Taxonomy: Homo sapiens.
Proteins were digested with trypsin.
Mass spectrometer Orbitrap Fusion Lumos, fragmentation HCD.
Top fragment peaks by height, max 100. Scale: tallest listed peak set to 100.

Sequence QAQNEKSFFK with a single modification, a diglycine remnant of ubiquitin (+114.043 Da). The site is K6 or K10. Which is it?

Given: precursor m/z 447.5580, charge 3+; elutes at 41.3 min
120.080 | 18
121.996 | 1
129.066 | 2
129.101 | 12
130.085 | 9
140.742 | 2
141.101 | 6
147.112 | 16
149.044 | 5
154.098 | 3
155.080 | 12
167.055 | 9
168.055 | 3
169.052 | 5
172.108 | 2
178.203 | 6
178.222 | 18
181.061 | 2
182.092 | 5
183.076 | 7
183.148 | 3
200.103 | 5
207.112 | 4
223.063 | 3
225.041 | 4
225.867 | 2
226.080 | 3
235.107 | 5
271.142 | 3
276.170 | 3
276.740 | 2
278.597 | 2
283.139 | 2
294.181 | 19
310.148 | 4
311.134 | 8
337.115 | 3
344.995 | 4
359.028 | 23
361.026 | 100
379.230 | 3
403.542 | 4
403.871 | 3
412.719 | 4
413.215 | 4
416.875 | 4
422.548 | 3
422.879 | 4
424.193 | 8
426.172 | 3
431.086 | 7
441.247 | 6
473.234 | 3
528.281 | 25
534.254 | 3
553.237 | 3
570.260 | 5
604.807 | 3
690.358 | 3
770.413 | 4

The site of modification is K6; the peptide is QAQNEK(+114.04)SFFK. Ion evidence (y1 at 147.112, y2 at 294.181 and y4 at 528.281) fits K6, not K10.

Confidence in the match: firm, 99%
Matched peaks: 120.080 [imm F], 129.101 [y1-H2O], 130.085 [y1-NH3], 147.112 [y1], 172.108 [a2], 182.092 [b2-H2O], 183.076 [b2-NH3], 200.103 [b2], 276.170 [y2-H2O], 294.181 [y2], 310.148 [b3-H2O], 311.134 [b3-NH3], 424.193 [b4-H2O], 441.247 [y3], 528.281 [y4], 553.237 [b5-H2O], 770.413 [y5]